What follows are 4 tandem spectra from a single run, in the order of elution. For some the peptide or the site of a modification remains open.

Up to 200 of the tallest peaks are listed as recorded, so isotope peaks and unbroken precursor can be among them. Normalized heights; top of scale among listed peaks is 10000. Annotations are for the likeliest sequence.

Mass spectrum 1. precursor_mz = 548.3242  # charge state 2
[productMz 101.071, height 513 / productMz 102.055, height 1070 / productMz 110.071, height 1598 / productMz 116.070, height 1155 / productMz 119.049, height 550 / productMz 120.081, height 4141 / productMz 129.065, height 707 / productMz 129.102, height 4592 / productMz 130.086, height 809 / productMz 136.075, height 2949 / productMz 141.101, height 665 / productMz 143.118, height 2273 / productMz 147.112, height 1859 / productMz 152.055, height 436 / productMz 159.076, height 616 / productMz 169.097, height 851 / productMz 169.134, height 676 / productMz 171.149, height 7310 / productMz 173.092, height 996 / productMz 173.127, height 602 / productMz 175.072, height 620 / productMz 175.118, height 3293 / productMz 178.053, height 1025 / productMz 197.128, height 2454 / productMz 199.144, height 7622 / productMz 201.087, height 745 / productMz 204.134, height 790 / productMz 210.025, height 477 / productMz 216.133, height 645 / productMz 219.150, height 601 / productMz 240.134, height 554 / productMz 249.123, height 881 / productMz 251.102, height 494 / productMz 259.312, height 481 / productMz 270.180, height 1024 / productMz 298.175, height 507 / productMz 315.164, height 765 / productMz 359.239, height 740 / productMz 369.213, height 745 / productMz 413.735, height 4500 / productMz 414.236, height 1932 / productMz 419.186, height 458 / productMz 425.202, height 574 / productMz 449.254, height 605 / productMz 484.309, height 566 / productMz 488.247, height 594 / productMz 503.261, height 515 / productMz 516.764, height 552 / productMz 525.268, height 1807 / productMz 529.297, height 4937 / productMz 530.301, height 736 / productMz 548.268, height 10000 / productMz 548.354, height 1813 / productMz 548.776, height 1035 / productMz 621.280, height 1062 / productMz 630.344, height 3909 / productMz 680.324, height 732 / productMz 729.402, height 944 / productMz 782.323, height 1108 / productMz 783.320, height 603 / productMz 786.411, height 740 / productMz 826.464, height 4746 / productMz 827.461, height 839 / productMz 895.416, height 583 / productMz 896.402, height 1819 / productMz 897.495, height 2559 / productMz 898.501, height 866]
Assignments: 147.112 y1 +K, 529.297 y4 +PVE(cam), 630.344 y5 +T, 826.464 y7 +PV, 413.735 y7²⁺, 897.495 y8 +A, 449.254 y8²⁺, 199.144 b2 +VV, 270.180 b3 +A, 129.102 y1-H2O, 130.086 y1-NH3, 315.164 y2-H2O, 414.236 y3-H2O, 171.149 a2, 141.101 internal AP-CO, 169.097 internal AP, 169.134 internal PV-CO, 197.128 internal PV, 298.175 internal PVT, 369.213 internal APVT, 530.301 y4+i, 827.461 y7+i, 898.501 y8+i
Candidate: VVAPVTPVE(cam)K (75%)

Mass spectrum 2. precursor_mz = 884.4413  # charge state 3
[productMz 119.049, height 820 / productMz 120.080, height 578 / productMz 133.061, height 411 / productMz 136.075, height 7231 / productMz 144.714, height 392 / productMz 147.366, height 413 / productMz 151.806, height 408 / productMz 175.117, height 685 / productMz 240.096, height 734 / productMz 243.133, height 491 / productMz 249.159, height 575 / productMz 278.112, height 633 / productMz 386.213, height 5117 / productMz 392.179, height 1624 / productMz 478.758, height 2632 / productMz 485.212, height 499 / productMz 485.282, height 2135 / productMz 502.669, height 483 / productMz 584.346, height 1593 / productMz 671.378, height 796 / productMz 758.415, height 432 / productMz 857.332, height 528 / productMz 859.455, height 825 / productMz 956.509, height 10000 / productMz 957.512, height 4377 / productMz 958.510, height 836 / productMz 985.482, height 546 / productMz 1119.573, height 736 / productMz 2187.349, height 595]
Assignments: 175.117 y1 +R, 386.213 y3 +PN, 485.282 y4 +V, 584.346 y5 +V, 671.378 y6 +S, 859.455 y8 +ST, 956.509 y9 +P, 478.758 y9²⁺, 1119.573 y10 +Y, 392.179 b3 +IYD, 249.159 a2, 243.133 internal LE, 278.112 internal YN, 136.075 immonium Y, 957.512 y9+i, 958.510 y9+2i
Candidate: IYDLSSIGYLEYNYPSTSVVPNR selected as M+1 (90%)
Bond coverage: 9 of 22 | Protein: Autophagy-related protein 27 (DDB_G0279059, Q54XB6)

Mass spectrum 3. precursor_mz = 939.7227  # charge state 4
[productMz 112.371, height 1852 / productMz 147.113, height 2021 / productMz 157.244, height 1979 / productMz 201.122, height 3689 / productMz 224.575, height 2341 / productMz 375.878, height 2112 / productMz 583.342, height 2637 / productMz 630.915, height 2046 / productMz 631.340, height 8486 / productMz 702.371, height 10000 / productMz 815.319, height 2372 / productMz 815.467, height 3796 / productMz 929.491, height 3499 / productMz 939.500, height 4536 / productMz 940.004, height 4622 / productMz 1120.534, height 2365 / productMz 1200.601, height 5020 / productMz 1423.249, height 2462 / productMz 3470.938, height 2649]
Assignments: 147.113 y1 +K, 631.340 y6, 702.371 y7 +A, 815.467 y8 +I, 929.491 y9 +N, 1200.601 y12 +EAA, 583.342 b5, 201.122 a2
Candidate: DLLQLQAQSAAVESTGQATAEAQATAEAANIAAEANVK selected as M+1 (55%)

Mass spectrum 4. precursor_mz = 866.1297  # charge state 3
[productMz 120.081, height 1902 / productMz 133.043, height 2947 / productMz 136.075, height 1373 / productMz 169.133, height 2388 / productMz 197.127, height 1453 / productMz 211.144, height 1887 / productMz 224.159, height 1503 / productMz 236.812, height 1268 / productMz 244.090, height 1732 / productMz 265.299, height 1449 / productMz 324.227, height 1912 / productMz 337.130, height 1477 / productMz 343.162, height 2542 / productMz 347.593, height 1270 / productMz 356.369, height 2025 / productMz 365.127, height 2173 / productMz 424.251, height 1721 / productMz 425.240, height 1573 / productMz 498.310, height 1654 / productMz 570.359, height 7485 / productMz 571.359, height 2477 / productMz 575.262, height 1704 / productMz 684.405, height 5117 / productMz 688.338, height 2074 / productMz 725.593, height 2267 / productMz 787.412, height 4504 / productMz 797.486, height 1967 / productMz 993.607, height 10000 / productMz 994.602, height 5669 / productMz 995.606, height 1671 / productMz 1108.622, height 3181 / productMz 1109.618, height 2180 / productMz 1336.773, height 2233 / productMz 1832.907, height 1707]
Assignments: 570.359 y5, 684.405 y6 +N, 797.486 y7 +L, 993.607 y9 +PV, 1108.622 y10 +D, 365.127 b3 +FGC(cam), 575.262 b5 +PL, 688.338 b6 +L, 787.412 b7 +V, 337.130 a3, 169.133 internal PV-CO, 197.127 internal PV, 211.144 internal PL, 244.090 internal QD, 324.227 internal PLL, 343.162 internal VQD, 424.251 internal PVLN, 425.240 internal IDPV, 120.081 immonium F, 133.043 immonium C(cam), 571.359 y5+i, 994.602 y9+i, 995.606 y9+2i, 1109.618 y10+i
Candidate: FGC(cam)PLLVQDVENIDPVLNPVLNK selected as M+3 (90%)
Bond coverage: 9 of 22 | Protein: Dynein heavy chain, cytoplasmic (dhcA, P34036)

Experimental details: Species listed for the study: Dictyostelium discoideum and Salmonella enterica subsp. enterica serovar Typhimurium str. 14028S. The enzyme used for digestion was trypsin. Run on Q Exactive, fragmented with HCD.